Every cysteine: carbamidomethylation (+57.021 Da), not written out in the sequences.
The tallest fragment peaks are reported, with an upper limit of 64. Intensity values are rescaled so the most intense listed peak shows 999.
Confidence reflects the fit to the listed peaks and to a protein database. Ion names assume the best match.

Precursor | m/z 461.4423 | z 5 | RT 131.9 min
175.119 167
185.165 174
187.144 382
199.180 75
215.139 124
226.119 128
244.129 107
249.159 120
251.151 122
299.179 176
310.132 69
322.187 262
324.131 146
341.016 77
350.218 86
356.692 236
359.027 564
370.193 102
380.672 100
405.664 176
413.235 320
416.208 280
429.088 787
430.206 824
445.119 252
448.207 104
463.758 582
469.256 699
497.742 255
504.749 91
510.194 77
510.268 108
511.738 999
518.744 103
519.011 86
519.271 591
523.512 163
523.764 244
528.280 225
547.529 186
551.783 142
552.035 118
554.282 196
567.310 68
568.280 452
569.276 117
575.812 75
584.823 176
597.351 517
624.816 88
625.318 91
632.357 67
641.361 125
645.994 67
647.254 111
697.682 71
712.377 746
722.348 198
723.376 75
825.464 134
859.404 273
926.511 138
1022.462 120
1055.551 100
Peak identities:
- 175.119: y1+
- 322.187: y2+
- 469.256: y3+
- 597.351: y4+
- 299.179: y4++
- 712.377: y5+
- 356.692: y5++
- 825.464: y6+
- 413.235: y6++
- 926.511: y7+
- 463.758: y7++
- 1055.551: y8+
- 528.280: y8++
- 584.823: y9++
- 641.361: y10++
- 697.682: y16+++
- 350.218: b3+
- 722.348: b6+
- 859.404: b7+
- 430.206: b7++
- 1022.462: b8+
- 511.738: b8++
- 568.280: b9++
- 624.816: b10++
- 519.271: y8-H2O++
- 575.812: y9-H2O++
- 632.357: y10-H2O++
- 185.165: a2+
- 187.144: int TL-CO
- 215.139: int TL
- 244.129: int DK
- 251.151: int IH
- 510.194: int HENE
- 625.318: b10++ isotope
ID: VIHENEHYIIETLDKFFR
Probability correct: 99%
Molecular formula: C107H159N27O30
Monoisotopic mass: 2302.1746 Da
Share of listed intensity explained: 65%
Backbone bonds with an ion: 14 of 17
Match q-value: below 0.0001
From protein: Metallophosphoesterase TT1561-like domain-containing protein (aq_1956, O67769)
Protein's organism: Aquifex aeolicus

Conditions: The material is from Aquifex aeolicus. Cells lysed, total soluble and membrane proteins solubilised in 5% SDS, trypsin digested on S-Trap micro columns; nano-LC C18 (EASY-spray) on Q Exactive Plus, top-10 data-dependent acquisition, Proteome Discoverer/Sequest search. Recorded for this sample: strain: VF5; material: cells; medium: SME mineral medium with H2/CO2 and thiosulfate; time: late exponential phase; extract: soluble fraction. The protease here was trypsin. Precursor fragmentation: HCD.